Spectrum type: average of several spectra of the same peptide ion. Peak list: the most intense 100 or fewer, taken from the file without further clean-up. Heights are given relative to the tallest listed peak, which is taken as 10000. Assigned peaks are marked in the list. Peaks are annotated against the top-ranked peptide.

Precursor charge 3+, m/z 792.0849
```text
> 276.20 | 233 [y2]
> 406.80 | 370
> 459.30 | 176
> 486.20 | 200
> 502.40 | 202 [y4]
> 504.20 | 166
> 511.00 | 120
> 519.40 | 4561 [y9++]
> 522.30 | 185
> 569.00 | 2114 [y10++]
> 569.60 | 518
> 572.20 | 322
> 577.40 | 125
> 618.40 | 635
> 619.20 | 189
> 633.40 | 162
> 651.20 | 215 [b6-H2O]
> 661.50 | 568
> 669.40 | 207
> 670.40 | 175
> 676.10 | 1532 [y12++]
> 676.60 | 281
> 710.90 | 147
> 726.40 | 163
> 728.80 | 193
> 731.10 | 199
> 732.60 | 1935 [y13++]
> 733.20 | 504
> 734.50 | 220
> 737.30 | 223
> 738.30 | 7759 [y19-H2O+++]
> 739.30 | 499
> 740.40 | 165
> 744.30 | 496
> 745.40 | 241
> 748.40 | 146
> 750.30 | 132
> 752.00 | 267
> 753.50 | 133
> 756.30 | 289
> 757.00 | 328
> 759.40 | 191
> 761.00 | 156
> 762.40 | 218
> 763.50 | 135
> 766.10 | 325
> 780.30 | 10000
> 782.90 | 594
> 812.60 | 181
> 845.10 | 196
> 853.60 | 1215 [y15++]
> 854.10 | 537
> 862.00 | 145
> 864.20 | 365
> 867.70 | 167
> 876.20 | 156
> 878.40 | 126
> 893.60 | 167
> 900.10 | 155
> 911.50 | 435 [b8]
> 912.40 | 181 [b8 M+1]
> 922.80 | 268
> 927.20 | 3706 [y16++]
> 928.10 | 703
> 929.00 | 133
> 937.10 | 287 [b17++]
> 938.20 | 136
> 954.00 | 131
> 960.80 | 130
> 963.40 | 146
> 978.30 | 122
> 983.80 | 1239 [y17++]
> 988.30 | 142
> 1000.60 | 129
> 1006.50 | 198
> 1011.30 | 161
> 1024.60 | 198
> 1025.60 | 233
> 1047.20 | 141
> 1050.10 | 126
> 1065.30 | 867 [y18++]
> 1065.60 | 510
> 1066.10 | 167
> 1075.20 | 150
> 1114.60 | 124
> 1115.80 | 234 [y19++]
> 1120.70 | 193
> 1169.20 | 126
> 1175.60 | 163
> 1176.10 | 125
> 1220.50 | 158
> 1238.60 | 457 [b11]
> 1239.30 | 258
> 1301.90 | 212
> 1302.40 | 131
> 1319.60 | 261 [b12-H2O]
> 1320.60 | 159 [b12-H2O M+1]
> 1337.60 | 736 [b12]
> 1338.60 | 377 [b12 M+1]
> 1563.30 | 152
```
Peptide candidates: {"GSTYLFEIIDVVPQPGRPETR": 0.99}
Modified residues: none
Formula: C107H168N28O33
Explained intensity: 51%
Protein match: Protein cft1 (cft1, O74733)
Taxon: Schizosaccharomyces pombe
Order not shown by the fragments: G1-S2, E7-I8, D10-V11, P13-R17, P18-E19, T20-R21

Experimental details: The biological source of the sample is Schizosaccharomyces pombe. Ion dissociation was performed by CID. Expect fragment mass errors of up to 0.5 m/z.